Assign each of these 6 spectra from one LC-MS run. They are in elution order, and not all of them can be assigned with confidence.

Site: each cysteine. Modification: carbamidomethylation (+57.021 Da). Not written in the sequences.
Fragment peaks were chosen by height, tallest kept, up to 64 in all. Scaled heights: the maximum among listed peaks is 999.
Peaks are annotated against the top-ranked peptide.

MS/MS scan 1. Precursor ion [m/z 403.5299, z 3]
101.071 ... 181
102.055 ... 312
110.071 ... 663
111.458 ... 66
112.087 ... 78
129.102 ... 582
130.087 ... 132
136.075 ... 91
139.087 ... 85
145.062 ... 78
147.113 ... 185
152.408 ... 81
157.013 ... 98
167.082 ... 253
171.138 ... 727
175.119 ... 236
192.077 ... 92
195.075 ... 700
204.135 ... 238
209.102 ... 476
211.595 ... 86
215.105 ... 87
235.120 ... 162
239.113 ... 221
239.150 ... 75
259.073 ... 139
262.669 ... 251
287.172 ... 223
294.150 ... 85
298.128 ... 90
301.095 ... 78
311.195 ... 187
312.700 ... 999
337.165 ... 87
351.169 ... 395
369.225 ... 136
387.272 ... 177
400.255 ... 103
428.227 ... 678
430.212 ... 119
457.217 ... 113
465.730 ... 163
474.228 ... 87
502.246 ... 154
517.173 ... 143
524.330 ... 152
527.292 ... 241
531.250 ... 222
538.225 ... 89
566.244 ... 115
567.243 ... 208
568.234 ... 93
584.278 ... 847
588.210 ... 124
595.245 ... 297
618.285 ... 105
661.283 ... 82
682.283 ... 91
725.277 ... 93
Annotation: 175.119: y1 | 538.225: y4 | 595.245: y5 | 298.128: y5++ | 682.283: y6 | 428.227: b4 | 527.292: b5 | 474.228: y4-CH4SO | 531.250: y5-CH4SO | 618.285: y6-CH4SO | 112.087: Imm-R-NH3
Leading candidate: GRVDVSGDM(ox)TR
Assignment confidence: 55%
Alternatives: none

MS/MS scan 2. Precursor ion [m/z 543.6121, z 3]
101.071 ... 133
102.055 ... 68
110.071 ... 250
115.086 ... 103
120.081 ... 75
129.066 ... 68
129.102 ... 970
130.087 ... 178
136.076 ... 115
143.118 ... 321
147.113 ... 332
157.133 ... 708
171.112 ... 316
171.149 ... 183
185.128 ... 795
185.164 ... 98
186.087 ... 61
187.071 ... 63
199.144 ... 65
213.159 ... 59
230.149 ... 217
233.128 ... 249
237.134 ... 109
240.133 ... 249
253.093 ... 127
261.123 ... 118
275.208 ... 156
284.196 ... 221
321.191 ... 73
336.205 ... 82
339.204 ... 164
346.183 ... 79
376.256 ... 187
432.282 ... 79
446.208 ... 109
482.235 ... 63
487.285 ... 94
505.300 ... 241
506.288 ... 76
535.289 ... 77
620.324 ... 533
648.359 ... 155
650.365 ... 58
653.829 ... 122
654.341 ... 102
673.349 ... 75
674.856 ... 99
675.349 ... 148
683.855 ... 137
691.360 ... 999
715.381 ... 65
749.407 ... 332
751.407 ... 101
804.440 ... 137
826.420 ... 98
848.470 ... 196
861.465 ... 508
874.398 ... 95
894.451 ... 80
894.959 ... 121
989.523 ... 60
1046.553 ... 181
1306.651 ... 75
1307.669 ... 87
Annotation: none made
Leading candidate: no reliable match
Seems to contain ions of: IAVVHDKTPYGQGLADETKK/4 at m/z 543.29, with 147.113: y1 | 185.128: b2 | 275.208: y2 | 284.196: b3 | 376.256: y3 | 505.300: y4 | 620.324: y5 | 691.360: y6 | 861.465: y8 | 989.523: y9 | 1046.553: y10

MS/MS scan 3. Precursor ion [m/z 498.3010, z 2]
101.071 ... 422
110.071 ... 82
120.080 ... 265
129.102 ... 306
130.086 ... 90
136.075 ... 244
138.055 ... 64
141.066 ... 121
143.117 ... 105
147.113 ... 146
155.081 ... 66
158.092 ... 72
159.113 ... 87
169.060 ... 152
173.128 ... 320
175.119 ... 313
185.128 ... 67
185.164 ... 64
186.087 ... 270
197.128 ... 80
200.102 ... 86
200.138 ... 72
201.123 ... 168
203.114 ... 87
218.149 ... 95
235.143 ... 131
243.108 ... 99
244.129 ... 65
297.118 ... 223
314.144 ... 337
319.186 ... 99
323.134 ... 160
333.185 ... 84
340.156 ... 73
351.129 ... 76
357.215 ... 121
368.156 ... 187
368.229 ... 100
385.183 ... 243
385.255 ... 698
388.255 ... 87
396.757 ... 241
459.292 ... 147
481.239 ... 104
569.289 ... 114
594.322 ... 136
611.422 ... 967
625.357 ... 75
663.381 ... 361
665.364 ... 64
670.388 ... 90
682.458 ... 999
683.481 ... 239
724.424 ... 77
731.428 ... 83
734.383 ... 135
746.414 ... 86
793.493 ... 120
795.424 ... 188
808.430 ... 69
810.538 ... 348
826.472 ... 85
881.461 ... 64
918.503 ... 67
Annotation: 175.119: y1 | 385.255: y3 | 611.422: y5 | 682.458: y6 | 186.087: b2 | 314.144: b3 | 385.183: b4 | 368.229: y3-NH3 | 793.493: y7-NH3 | 169.060: b2-NH3 | 297.118: b3-NH3 | 368.156: b4-NH3 | 481.239: b5-NH3 | 594.322: b6-NH3 | 158.092: a2 | 185.128: internal AI | 200.102: internal QA | 243.108: internal NQ | 101.071: Imm-Q
Leading candidate: ANQAILPLR
Assignment confidence: 80%
Alternatives: none

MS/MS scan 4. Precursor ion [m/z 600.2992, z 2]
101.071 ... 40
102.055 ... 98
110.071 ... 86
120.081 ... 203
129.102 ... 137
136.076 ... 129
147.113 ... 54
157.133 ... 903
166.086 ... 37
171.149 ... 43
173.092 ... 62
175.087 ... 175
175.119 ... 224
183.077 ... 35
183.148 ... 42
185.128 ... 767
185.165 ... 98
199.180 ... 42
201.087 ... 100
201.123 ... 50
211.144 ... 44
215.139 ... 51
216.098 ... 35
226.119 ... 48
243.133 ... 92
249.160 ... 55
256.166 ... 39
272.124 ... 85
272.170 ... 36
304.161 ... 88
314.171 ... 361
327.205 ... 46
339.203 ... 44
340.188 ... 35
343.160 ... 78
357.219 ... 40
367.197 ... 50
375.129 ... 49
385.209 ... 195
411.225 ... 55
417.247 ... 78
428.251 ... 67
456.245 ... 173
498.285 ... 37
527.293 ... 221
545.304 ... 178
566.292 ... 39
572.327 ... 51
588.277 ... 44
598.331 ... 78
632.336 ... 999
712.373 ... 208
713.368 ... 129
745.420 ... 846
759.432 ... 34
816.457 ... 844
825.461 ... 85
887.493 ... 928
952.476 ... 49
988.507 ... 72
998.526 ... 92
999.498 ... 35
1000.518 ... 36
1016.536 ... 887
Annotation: none made
Leading candidate: not identified
Seems to contain ions of: ALEAALSQIER/2 at m/z 600.83, with 175.119: y1 | 185.128: b2 | 304.161: y2 | 314.171: b3 | 385.209: b4 | 417.247: y3 | 456.245: b5 | 545.304: y4 | 632.336: y5 | 745.420: y6 | 816.457: y7 | 887.493: y8 | 1016.536: y9

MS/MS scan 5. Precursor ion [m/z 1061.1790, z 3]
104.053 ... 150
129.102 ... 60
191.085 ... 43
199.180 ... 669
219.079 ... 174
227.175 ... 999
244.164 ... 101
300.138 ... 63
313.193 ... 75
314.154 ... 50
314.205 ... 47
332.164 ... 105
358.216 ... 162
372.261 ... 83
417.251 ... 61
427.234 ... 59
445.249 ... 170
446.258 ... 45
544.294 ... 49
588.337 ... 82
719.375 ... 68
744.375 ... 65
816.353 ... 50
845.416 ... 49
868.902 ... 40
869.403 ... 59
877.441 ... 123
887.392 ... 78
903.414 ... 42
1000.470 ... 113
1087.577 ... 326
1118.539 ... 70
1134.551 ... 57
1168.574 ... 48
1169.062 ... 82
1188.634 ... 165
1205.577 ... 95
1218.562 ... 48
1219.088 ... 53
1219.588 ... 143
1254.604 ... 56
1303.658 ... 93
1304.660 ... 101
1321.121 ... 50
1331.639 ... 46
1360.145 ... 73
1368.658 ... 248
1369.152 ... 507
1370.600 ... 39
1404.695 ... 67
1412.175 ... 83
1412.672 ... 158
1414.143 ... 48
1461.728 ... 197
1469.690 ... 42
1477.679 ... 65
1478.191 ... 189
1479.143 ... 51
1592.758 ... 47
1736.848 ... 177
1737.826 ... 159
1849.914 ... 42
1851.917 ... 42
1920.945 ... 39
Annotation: none made
Leading candidate: none found
Seems to contain ions of: ILMSPMATTGQEAIGSMGTDTPISAMSEKPK/3 at m/z 1060.85, with 227.175: b2 | 244.164: y2 | 358.216: b3 | 372.261: y3 | 445.249: b4 | 588.337: y5 | 719.375: y6 | 744.375: b7 | 877.441: y8 | 1087.577: y10 | 1188.634: y11 | 1303.658: y12 | 1331.639: b13 | 1404.695: y13 | 1461.728: y14 | 1592.758: y15 | 1849.914: y18 | 1920.945: y19

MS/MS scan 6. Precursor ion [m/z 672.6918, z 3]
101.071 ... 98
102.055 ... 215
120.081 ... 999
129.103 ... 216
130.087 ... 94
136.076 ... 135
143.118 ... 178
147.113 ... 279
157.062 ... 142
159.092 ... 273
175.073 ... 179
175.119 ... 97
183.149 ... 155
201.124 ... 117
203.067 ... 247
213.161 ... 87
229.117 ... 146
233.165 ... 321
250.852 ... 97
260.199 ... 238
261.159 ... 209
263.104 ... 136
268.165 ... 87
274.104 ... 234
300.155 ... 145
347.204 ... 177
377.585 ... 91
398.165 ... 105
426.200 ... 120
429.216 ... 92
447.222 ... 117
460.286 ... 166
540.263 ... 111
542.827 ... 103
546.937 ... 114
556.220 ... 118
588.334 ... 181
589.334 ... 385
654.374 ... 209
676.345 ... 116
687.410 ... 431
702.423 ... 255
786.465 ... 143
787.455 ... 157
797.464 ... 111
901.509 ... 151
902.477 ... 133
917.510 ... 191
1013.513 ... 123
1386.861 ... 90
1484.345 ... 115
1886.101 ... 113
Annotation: 175.119: y1 | 347.204: y3 | 460.286: y4 | 589.334: y5 | 702.423: y6 | 917.510: y8 | 261.159: b2 | 447.222: b4 | 429.216: b4-H2O | 233.165: a2 | 300.155: internal ADL | 102.055: Imm-E | 120.081: Imm-F
Leading candidate: LFADLPEALENTIEIATR
Assignment confidence: 90%
Alternatives: none
Mods: none; Elemental formula: C90H146N22O30; Share of listed intensity explained: 36%

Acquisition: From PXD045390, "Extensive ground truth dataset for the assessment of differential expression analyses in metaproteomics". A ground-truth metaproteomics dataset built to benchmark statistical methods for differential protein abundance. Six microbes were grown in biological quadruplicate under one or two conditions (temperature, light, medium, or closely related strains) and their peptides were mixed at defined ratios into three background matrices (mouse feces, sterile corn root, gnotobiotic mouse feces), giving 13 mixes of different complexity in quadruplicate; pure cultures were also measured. FASP (pure cultures, matrix 1) or S-Trap (matrices 2, 3) lysis and tryptic digestion, C18 desalting; peptides mixed at defined ratios; 1 µg on 75 cm C18 nanoLC, 140 min gradient, Orbitrap Exploris 480 DDA top15. The digestion used trypsin. Instrument: Orbitrap Exploris 480 (fragmentation by HCD).